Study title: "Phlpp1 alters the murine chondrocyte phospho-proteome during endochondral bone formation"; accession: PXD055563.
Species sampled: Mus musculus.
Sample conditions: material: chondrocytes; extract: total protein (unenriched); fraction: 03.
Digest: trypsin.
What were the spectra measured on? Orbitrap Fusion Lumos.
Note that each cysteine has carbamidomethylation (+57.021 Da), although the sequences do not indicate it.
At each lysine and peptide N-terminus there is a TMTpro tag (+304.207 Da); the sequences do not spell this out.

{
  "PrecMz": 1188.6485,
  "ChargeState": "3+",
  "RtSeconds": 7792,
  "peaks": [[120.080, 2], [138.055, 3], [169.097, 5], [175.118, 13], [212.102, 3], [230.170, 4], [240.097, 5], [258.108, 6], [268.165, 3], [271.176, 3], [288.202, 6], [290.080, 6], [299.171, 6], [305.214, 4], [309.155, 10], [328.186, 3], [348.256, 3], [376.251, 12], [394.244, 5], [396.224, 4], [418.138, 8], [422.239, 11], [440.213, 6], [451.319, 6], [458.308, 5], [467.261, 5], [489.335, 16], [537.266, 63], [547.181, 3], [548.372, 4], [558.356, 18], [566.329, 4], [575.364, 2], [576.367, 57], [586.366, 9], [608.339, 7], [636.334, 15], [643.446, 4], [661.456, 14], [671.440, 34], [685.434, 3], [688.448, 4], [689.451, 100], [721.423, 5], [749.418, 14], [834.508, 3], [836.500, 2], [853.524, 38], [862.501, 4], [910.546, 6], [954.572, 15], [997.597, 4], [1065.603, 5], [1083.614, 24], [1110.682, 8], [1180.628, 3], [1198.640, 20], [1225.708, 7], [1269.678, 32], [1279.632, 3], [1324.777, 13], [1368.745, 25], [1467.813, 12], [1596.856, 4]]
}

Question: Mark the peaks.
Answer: 689.451 -> b4, 537.266 -> internal-PPNID, 576.367 -> b3, 853.524 -> y8, 671.440 -> b4-H2O, 1269.678 -> y12, 1368.745 -> y13, 1083.614 -> y10, 1198.640 -> y11, 558.356 -> b3-H2O, 489.335 -> b2, 954.572 -> y9, 636.334 -> internal-PPNIDV, 661.456 -> a4, 1324.777 -> b10, 175.118 -> y1, 1467.813 -> y14, 376.251 -> b1, 422.239 -> internal-IPPN, 309.155 -> internal-PPN, 586.366 -> y5, 418.138 -> internal-CEQ, 1110.682 -> b8, 1225.708 -> b9, 258.108 -> internal-EQ, 299.171 -> internal-AVQ, 290.080 -> internal-CE, 440.213 -> internal-PNID, 288.202 -> y2, 458.308 -> y4, 1065.603 -> y10-H2O, 169.097 -> internal-PA, 467.261 -> internal-PAVQA, 240.097 -> internal-EQ-H2O, 1596.856 -> y15, 566.329 -> internal-PAVQAV, 997.597 -> b7, 548.372 -> a3, 396.224 -> internal-PAVQ, 305.214 -> intact tag, 547.181 -> internal-CEQE, 271.176 -> y2-NH3, 685.434 -> y6, 348.256 -> a1, 212.102 -> internal-PN, 268.165 -> internal-PAV, 328.186 -> internal-IDV, 1180.628 -> y11-H2O, 836.500 -> y8-NH3

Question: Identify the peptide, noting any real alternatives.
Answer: ALSIPPNIDVLLCEQEVVADETPAVQAVLR
Confidence in the match: 0.99